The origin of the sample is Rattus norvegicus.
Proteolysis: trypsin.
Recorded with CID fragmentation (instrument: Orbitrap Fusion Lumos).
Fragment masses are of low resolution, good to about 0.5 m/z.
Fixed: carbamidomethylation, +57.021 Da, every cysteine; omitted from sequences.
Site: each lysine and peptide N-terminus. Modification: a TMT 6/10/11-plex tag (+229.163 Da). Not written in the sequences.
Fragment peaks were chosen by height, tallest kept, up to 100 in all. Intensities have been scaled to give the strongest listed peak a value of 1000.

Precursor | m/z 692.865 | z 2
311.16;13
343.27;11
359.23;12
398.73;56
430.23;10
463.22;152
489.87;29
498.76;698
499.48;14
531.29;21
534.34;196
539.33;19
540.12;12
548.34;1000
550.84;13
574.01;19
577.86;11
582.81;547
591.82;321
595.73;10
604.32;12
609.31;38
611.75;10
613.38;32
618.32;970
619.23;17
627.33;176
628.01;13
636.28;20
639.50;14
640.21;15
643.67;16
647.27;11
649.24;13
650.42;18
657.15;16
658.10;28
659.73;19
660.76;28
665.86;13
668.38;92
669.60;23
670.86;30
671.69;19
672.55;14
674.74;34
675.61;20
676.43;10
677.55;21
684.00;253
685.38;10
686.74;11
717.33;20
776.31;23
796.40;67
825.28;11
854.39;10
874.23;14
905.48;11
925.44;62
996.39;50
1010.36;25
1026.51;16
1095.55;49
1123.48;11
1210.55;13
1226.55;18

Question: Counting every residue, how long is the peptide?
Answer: Its length is 11 residues.

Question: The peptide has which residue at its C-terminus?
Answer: That is leucine or isoleucine (L/I).

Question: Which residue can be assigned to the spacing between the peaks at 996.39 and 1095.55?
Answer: Difference 99.16, in line with valine (V) (residue mass 99.07).

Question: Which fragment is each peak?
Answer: 717.33 y7 | 531.29 b3 +EAT | 668.38 b4 +H | 796.40 b5 +Q | 398.73 b5(2+) | 925.44 b6 +E | 463.22 b6(2+) | 996.39 b7 +A | 498.76 b7(2+) | 1095.55 b8 +V | 548.34 b8(2+) | 591.82 b9(2+) +S | 627.33 b10(2+) +A | 582.81 b9-18(2+) | 618.32 b10-18(2+) | 684.00 prec-18(2+)

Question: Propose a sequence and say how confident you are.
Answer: EATHQEAVSAL
Confidence: almost certain, 99%

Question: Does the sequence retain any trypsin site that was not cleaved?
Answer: No.

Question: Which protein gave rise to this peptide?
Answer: Scribble planar cell polarity protein (Scrib, A0ABK0LKA1), residues 1052 to 1062.